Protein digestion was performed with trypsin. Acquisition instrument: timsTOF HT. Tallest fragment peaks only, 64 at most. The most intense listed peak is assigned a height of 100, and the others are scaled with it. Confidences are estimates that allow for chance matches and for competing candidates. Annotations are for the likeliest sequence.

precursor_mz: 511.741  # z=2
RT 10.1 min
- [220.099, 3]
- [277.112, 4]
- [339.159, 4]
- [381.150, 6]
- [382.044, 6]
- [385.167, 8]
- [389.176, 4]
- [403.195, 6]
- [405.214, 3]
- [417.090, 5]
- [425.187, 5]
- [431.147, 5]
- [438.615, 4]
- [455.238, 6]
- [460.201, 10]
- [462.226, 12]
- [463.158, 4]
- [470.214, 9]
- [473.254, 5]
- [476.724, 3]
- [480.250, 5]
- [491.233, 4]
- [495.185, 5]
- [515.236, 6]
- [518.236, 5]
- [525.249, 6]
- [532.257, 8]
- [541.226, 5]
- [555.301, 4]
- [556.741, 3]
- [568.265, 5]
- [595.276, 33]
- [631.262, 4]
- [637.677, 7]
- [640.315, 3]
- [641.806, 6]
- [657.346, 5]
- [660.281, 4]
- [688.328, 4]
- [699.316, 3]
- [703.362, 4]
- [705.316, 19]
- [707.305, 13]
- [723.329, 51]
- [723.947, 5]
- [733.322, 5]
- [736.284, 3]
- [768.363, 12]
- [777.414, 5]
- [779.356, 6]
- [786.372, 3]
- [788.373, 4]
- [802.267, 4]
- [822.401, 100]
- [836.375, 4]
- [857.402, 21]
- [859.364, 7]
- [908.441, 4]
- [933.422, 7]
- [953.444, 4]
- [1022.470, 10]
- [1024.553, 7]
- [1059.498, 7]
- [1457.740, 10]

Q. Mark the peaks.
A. 277.112 y2-18, 403.195 y7-17^2+, 462.226 y4-18, 480.250 y4, 595.276 y5, 705.316 y6-18, 723.329 y6, 822.401 y7, 857.402 b8, 933.422 y8-18, 1022.470 p

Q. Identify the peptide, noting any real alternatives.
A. AEVQDKGEF [99%]

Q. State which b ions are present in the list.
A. b8.

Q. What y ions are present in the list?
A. y4, y5, y6 and y7.

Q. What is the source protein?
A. Fibrinogen alpha chain (FGA, P14460), residues 1 to 9; it is shared, with other genes numbering 15.